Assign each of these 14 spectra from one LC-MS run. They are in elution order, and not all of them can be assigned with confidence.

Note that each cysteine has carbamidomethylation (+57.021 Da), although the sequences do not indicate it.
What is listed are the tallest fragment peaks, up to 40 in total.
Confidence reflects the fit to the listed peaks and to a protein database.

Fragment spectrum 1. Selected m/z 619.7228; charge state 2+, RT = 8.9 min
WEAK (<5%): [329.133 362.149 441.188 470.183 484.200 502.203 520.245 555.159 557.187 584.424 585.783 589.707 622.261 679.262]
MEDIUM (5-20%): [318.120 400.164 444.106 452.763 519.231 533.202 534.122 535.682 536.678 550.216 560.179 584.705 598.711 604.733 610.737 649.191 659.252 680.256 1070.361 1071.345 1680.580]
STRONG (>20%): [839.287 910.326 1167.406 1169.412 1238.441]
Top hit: APCACCPSCR
Probability correct: 99%
Calculated mass: 1237.4461 Da
Bonds covered: 6 of 9
Assigned peaks: 519.231: y4; 679.262: y5; 839.287: y6; 910.326: y7; 1070.361: y8; 535.682: y8++; 1167.406: y9; 400.164: b4; 318.120: y2-NH3; 502.203: y4-NH3; 1238.441: prec

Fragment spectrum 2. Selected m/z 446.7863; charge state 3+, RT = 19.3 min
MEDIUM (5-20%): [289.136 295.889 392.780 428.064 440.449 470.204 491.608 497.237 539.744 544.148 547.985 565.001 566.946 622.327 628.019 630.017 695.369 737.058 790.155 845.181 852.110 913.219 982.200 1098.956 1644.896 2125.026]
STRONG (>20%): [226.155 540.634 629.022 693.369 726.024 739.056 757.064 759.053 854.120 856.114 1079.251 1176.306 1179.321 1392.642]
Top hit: unknown

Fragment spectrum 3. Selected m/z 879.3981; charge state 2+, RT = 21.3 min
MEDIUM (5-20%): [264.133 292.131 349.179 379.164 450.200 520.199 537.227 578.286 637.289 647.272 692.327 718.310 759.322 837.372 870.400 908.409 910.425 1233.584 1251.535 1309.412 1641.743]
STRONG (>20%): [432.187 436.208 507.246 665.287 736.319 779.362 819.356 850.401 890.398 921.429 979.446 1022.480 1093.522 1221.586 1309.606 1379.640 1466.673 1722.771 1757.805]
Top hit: SCSSRASSSRAGGSSSAR
Probability correct: 60%
Assigned peaks: 507.246: y5; 692.327: y8; 1022.480: y11; 1251.535: b13; 870.400: prec-H2O++

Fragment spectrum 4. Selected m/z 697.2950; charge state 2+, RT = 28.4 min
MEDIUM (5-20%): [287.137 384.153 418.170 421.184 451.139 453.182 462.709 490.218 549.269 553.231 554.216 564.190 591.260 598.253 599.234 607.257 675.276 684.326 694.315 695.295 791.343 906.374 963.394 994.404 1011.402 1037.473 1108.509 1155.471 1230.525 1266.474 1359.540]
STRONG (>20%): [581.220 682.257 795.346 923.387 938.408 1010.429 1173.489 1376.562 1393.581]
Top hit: none found

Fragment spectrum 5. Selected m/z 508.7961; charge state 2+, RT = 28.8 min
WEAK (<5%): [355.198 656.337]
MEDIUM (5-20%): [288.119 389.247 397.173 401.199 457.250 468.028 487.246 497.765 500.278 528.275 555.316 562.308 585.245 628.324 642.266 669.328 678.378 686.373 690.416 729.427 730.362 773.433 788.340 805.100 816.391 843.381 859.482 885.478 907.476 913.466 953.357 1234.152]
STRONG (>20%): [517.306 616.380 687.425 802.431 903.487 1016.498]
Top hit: no reliable match

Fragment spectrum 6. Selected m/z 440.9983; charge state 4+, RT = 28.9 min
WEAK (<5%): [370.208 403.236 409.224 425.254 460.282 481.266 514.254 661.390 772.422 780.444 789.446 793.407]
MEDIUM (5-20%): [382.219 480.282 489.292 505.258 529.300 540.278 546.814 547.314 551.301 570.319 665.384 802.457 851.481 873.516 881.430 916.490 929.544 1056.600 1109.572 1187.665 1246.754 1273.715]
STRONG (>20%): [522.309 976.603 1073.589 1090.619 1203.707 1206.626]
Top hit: LQQTSINGLQRPLHR
Probability correct: 90%
Calculated mass: 1759.9805 Da
Bonds covered: 5 of 14
Assigned peaks: 522.309: y4; 460.282: y7++; 1090.619: y9; 1203.707: y10; 370.208: b3; 661.390: y5-NH3; 789.446: y6-NH3; 480.282: y8-NH3++; 1073.589: y9-NH3; 1273.715: y11-NH3; 540.278: b5-H2O; 382.219: int QRP

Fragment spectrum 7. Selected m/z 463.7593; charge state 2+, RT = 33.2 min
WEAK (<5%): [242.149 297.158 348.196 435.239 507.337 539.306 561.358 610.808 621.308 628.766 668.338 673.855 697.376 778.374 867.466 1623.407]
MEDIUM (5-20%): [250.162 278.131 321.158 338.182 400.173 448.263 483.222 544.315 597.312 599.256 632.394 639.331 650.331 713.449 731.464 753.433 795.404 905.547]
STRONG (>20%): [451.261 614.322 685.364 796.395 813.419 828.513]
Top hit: LQAYLYR
Probability correct: 95%
Calculated mass: 925.5022 Da
Bonds covered: 5 of 6
Assigned peaks: 338.182: y2; 451.261: y3; 614.322: y4; 685.364: y5; 813.419: y6; 242.149: b2; 321.158: y2-NH3; 597.312: y4-NH3; 668.338: y5-NH3; 796.395: y6-NH3

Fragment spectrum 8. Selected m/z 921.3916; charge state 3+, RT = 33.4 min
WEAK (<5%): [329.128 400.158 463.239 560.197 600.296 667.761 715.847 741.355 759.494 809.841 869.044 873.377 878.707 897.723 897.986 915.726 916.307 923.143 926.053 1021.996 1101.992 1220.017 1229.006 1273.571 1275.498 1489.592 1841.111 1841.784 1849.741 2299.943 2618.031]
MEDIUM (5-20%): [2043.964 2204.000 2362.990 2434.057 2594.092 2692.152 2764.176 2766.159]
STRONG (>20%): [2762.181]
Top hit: APCACCPSCRLGVGASCGIQHGVCK
Probability correct: 90%
Calculated mass: 2761.1798 Da
Bonds covered: 9 of 24
Assigned peaks: 463.239: y4; 600.296: y5; 1273.571: y12; 1021.996: y19++; 1101.992: y20++; 2362.990: y21; 2434.057: y22; 2594.092: y23; 897.723: y24+++; 329.128: b3; 400.158: b4; 560.197: b5; 1489.592: b13; 2299.943: b21; 1220.017: b23-NH3++; 915.726: prec-NH3+++; 2762.181: prec

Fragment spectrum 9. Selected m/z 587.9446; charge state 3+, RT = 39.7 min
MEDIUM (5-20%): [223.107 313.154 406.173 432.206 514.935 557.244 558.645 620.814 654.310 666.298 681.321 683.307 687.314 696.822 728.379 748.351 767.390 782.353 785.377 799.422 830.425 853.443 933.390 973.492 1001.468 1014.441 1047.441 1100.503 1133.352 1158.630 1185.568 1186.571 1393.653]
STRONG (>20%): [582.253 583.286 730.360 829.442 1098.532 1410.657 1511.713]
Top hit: SYTPGASPGDVFPSSHR
Probability correct: 99%
Calculated mass: 1760.8118 Da
Bonds covered: 8 of 16
Assigned peaks: 583.286: y5; 730.360: y6; 829.442: y7; 1001.468: y9; 1098.532: y10; 1185.568: y11; 1410.657: y14; 1511.713: y15; 933.390: b10; 1393.653: y14-NH3; 696.822: y14-H2O++; 1014.441: b11-H2O; 223.107: a2; 1186.571: y11 13C

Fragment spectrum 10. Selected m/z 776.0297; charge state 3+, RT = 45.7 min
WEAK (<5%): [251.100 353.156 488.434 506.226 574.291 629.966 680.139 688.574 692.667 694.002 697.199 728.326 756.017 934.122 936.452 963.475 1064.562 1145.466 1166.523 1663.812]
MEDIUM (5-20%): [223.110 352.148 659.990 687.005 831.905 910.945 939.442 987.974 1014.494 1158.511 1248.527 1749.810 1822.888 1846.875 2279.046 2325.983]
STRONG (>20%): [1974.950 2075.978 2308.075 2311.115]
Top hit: SYTPGASPGDVFPSSHRLCYK
Probability correct: 90%
Calculated mass: 2325.0848 Da
Bonds covered: 8 of 20
Assigned peaks: 963.475: y7; 574.291: y9++; 831.905: y14++; 1749.810: y15; 910.945: y16++; 939.442: y17++; 1974.950: y18; 987.974: y18++; 2075.978: y19; 692.667: y19+++; 251.100: b2; 352.148: b3; 506.226: b5; 223.110: a2

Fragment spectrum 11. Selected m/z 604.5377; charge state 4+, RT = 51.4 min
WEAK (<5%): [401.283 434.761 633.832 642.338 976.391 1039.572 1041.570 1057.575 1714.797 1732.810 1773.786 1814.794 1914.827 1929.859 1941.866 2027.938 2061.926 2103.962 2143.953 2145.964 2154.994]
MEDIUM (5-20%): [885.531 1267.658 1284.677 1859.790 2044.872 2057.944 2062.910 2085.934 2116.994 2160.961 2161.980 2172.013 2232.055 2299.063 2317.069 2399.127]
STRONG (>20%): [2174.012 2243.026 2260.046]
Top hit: unassigned

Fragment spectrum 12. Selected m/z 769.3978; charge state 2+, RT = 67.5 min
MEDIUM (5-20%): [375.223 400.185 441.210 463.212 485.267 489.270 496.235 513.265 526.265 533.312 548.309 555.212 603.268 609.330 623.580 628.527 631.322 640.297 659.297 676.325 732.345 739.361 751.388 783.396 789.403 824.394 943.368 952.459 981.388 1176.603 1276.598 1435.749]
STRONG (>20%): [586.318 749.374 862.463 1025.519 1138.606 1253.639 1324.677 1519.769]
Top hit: unassigned

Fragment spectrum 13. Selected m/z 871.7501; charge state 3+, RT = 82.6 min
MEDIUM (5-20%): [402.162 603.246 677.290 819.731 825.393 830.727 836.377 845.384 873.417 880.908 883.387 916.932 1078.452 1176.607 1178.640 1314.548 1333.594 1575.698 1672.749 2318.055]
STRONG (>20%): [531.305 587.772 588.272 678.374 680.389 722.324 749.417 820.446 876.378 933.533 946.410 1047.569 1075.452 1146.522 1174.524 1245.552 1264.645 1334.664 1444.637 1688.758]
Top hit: no peptide assigned

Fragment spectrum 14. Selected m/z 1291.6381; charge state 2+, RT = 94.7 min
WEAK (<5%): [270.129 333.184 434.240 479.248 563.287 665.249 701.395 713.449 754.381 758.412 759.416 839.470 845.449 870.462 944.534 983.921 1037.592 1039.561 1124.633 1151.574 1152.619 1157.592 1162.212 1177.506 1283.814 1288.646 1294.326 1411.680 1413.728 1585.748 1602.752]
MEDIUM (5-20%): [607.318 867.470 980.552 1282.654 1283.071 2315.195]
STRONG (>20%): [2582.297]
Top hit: no peptide assigned

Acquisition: The sample comes from Zeuxo ezoensis. The sample was digested using trypsin. What were the spectra measured on? timsTOF Pro.